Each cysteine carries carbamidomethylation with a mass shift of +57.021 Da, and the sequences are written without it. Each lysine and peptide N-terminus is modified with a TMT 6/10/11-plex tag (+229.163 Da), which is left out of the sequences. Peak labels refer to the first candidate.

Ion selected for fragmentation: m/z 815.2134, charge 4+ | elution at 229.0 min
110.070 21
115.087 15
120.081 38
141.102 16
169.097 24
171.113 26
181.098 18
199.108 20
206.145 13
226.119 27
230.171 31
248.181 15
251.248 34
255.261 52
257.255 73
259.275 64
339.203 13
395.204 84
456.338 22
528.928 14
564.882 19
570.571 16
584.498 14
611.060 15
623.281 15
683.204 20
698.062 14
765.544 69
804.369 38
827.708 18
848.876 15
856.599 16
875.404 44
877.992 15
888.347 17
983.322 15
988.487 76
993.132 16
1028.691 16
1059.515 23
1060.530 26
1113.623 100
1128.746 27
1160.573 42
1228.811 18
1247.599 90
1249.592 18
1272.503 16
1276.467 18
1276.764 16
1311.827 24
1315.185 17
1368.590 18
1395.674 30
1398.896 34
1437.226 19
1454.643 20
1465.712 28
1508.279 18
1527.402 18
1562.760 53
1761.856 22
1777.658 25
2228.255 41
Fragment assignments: 395.204 -> y3 +GYR | 804.369 -> y6 +FFD | 875.404 -> y7 +A | 988.487 -> y8 +L | 1059.515 -> y9 +A | 1160.573 -> y10 +T | 1247.599 -> y11 +S | 1465.712 -> y13 +AF | 1562.760 -> y14 +P | 856.599 -> b4 | 1028.691 -> b6 +TA | 1228.811 -> b8 +VT | 1398.896 -> b10 +LG | 120.081 -> immonium F | 230.171 -> tag ion
Rank 1: KVVATAVTLGVPTPAFSTALAFFDGYR
Probability correct: 99%
Close rivals: none
Elemental formula: C148[13C]8H243N33[15N]2O40 | Share of listed intensity explained: 34% | Cleavages seen: 13 of 26 | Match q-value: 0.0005 | Protein match: 6-phosphogluconate dehydrogenase, decarboxylating (MGAL_10B021916, A0A8B6H4C2) | Residues: 454-480 | Organism: Mytilus galloprovincialis | Order not shown by the fragments: K1-A4, T5-A6, V7-T8, L9-G10, V11-T13, A15-F16, F22-D24, G25-R27

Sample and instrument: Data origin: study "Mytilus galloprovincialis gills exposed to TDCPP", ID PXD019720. Sample organism: Mytilus galloprovincialis. Experimental condition: run type: fraction series; material: gills; mixed conditions: control, solvent control (acetone) and TDCPP 10 µg/L at 7 and 28 days; extract: high pH reversed-phase peptide fraction; fraction: fraction 8. Enzymatic digestion was performed using trypsin. Instrument used: LTQ Orbitrap Elite.